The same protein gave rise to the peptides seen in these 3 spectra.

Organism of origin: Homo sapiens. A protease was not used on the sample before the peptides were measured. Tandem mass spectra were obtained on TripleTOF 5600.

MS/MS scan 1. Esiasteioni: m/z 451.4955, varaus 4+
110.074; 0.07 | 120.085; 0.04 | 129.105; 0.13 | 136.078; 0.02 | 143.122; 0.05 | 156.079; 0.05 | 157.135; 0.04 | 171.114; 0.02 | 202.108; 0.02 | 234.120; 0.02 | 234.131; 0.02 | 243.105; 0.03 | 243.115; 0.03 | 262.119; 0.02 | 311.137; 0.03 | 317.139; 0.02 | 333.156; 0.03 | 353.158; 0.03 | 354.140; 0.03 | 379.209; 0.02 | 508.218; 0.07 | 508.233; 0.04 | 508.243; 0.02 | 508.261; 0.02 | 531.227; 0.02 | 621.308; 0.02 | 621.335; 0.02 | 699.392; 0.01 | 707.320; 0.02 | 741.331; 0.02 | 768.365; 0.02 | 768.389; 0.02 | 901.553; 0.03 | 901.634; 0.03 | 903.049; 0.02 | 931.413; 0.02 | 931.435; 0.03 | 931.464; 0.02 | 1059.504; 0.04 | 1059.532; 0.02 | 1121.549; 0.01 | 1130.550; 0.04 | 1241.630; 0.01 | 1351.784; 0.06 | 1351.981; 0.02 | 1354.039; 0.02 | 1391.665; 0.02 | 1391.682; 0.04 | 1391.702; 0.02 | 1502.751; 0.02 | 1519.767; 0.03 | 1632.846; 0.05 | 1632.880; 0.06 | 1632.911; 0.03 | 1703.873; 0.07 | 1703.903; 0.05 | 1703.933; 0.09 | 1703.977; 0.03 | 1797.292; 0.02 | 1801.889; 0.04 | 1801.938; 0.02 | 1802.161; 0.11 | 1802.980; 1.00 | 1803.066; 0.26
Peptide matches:
1. VALKNFAKYFLHQSH | 99%
Peak annotations:
110.074; 0.07 imm(H) | 120.085; 0.04 ? | 129.105; 0.13 ? | 136.078; 0.02 imm(Y) | 143.122; 0.05 ? | 156.079; 0.05 y1 | 157.135; 0.04 ? | 171.114; 0.02 b2 | 202.108; 0.02 ? | 234.120; 0.02 ? | 234.131; 0.02 ? | 243.105; 0.03 y2 | 243.115; 0.03 ? | 262.119; 0.02 ? | 311.137; 0.03 ? | 317.139; 0.02 ? | 333.156; 0.03 ? | 353.158; 0.03 y3-18 | 354.140; 0.03 y3-17 | 379.209; 0.02 ? | 508.218; 0.07 ? | 508.233; 0.04 y4 | 508.243; 0.02 ? | 508.261; 0.02 ? | 531.227; 0.02 ? | 621.308; 0.02 y5 | 621.335; 0.02 ? | 699.392; 0.01 ? | 707.320; 0.02 ? | 741.331; 0.02 ? | 768.365; 0.02 ? | 768.389; 0.02 y6 | 901.553; 0.03 ? | 901.634; 0.03 ? | 903.049; 0.02 ? | 931.413; 0.02 ? | 931.435; 0.03 y7 | 931.464; 0.02 ? | 1059.504; 0.04 ? | 1059.532; 0.02 y8 | 1121.549; 0.01 ? | 1130.550; 0.04 ? | 1241.630; 0.01 ? | 1351.784; 0.06 ? | 1351.981; 0.02 ? | 1354.039; 0.02 ? | 1391.665; 0.02 ? | 1391.682; 0.04 y11 | 1391.702; 0.02 ? | 1502.751; 0.02 y12-17 | 1519.767; 0.03 y12 | 1632.846; 0.05 ? | 1632.880; 0.06 y13 | 1632.911; 0.03 ? | 1703.873; 0.07 ? | 1703.903; 0.05 y14 | 1703.933; 0.09 ? | 1703.977; 0.03 ? | 1797.292; 0.02 ? | 1801.889; 0.04 ? | 1801.938; 0.02 ? | 1802.161; 0.11 ? | 1802.980; 1.00 precursor | 1803.066; 0.26 ?

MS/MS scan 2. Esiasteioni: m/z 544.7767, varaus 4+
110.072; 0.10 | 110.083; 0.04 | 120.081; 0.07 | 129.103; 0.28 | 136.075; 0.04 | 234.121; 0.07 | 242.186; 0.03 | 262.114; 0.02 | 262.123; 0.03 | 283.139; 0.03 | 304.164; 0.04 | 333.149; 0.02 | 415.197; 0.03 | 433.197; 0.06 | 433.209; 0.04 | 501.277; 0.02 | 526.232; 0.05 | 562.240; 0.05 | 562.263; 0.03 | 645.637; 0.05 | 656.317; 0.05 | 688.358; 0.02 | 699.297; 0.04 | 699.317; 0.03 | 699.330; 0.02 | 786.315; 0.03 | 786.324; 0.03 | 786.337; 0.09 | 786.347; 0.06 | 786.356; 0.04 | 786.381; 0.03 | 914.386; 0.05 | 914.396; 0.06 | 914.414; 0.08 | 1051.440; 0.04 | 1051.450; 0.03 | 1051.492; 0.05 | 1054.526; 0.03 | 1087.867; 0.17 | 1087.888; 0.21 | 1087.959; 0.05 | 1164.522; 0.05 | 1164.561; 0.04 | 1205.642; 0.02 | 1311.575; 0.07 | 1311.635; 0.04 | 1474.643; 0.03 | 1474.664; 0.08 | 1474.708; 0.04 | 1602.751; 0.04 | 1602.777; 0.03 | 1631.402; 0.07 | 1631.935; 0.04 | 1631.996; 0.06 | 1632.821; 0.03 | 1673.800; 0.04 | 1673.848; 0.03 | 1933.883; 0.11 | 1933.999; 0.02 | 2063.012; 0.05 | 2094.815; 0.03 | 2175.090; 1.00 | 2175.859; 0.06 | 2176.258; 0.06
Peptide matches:
1. LKNFAKYFLHQSHEERE | 99%
Peak annotations:
110.072; 0.10 imm(H) | 110.083; 0.04 ? | 120.081; 0.07 imm(F) | 129.103; 0.28 ? | 136.075; 0.04 imm(Y) | 234.121; 0.07 ? | 242.186; 0.03 b2 | 262.114; 0.02 ? | 262.123; 0.03 ? | 283.139; 0.03 ? | 304.164; 0.04 y2 | 333.149; 0.02 ? | 415.197; 0.03 y3-18 | 433.197; 0.06 ? | 433.209; 0.04 y3 | 501.277; 0.02 ? | 526.232; 0.05 y8(2+) | 562.240; 0.05 y4 | 562.263; 0.03 ? | 645.637; 0.05 y15(3+) | 656.317; 0.05 y10(2+) | 688.358; 0.02 ? | 699.297; 0.04 y5 | 699.317; 0.03 ? | 699.330; 0.02 ? | 786.315; 0.03 ? | 786.324; 0.03 ? | 786.337; 0.09 y6 | 786.347; 0.06 ? | 786.356; 0.04 ? | 786.381; 0.03 ? | 914.386; 0.05 ? | 914.396; 0.06 y7 | 914.414; 0.08 ? | 1051.440; 0.04 ? | 1051.450; 0.03 y8 | 1051.492; 0.05 ? | 1054.526; 0.03 ? | 1087.867; 0.17 ? | 1087.888; 0.21 ? | 1087.959; 0.05 ? | 1164.522; 0.05 y9 | 1164.561; 0.04 ? | 1205.642; 0.02 ? | 1311.575; 0.07 ? | 1311.635; 0.04 ? | 1474.643; 0.03 ? | 1474.664; 0.08 y11 | 1474.708; 0.04 ? | 1602.751; 0.04 ? | 1602.777; 0.03 y12 | 1631.402; 0.07 ? | 1631.935; 0.04 ? | 1631.996; 0.06 ? | 1632.821; 0.03 ? | 1673.800; 0.04 y13 | 1673.848; 0.03 ? | 1933.883; 0.11 ? | 1933.999; 0.02 ? | 2063.012; 0.05 y16 | 2094.815; 0.03 ? | 2175.090; 1.00 ? | 2175.859; 0.06 ? | 2176.258; 0.06 ?

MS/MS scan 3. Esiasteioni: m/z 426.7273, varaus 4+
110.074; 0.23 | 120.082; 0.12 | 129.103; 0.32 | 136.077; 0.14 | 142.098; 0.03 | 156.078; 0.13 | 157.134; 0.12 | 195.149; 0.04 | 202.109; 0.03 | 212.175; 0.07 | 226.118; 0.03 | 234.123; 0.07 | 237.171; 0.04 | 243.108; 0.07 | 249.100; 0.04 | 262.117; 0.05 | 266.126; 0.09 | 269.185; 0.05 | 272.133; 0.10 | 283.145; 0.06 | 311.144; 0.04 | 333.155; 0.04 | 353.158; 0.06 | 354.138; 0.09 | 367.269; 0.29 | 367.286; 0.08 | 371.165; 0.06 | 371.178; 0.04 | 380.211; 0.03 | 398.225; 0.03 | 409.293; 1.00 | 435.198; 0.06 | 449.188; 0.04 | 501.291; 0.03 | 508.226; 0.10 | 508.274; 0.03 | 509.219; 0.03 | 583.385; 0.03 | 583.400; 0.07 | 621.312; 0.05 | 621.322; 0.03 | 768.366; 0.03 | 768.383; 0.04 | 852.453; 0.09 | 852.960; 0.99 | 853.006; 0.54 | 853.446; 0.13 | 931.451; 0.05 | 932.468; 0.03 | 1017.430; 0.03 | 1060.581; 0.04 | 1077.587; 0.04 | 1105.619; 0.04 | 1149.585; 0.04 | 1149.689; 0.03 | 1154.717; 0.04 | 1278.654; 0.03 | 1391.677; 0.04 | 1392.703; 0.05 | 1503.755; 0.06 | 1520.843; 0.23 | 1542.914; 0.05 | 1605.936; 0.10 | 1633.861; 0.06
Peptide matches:
1. ALKNFAKYFLHQSH | 99%
Peak annotations:
110.074; 0.23 imm(H) | 120.082; 0.12 imm(F) | 129.103; 0.32 ? | 136.077; 0.14 imm(Y) | 142.098; 0.03 ? | 156.078; 0.13 y1 | 157.134; 0.12 a2 | 195.149; 0.04 ? | 202.109; 0.03 ? | 212.175; 0.07 ? | 226.118; 0.03 ? | 234.123; 0.07 ? | 237.171; 0.04 ? | 243.108; 0.07 y2 | 249.100; 0.04 ? | 262.117; 0.05 ? | 266.126; 0.09 ? | 269.185; 0.05 ? | 272.133; 0.10 ? | 283.145; 0.06 ? | 311.144; 0.04 ? | 333.155; 0.04 ? | 353.158; 0.06 y3-18 | 354.138; 0.09 y3-17 | 367.269; 0.29 ? | 367.286; 0.08 ? | 371.165; 0.06 y3 | 371.178; 0.04 ? | 380.211; 0.03 ? | 398.225; 0.03 ? | 409.293; 1.00 ? | 435.198; 0.06 ? | 449.188; 0.04 ? | 501.291; 0.03 ? | 508.226; 0.10 y4 | 508.274; 0.03 ? | 509.219; 0.03 ? | 583.385; 0.03 ? | 583.400; 0.07 ? | 621.312; 0.05 y5 | 621.322; 0.03 ? | 768.366; 0.03 ? | 768.383; 0.04 y6 | 852.453; 0.09 precursor(2+) | 852.960; 0.99 ? | 853.006; 0.54 ? | 853.446; 0.13 ? | 931.451; 0.05 y7 | 932.468; 0.03 ? | 1017.430; 0.03 ? | 1060.581; 0.04 ? | 1077.587; 0.04 ? | 1105.619; 0.04 ? | 1149.585; 0.04 ? | 1149.689; 0.03 ? | 1154.717; 0.04 ? | 1278.654; 0.03 ? | 1391.677; 0.04 y11 | 1392.703; 0.05 ? | 1503.755; 0.06 ? | 1520.843; 0.23 ? | 1542.914; 0.05 ? | 1605.936; 0.10 ? | 1633.861; 0.06 ?

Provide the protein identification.
Ferritin heavy chain (FTH1, P02794).

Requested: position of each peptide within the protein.
VALKNFAKYFLHQSH (47-61), ALKNFAKYFLHQSH (48-61), LKNFAKYFLHQSHEERE (49-65).

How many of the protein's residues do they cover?
Residues covered: 19; residues in the protein: 183; coverage: 10%.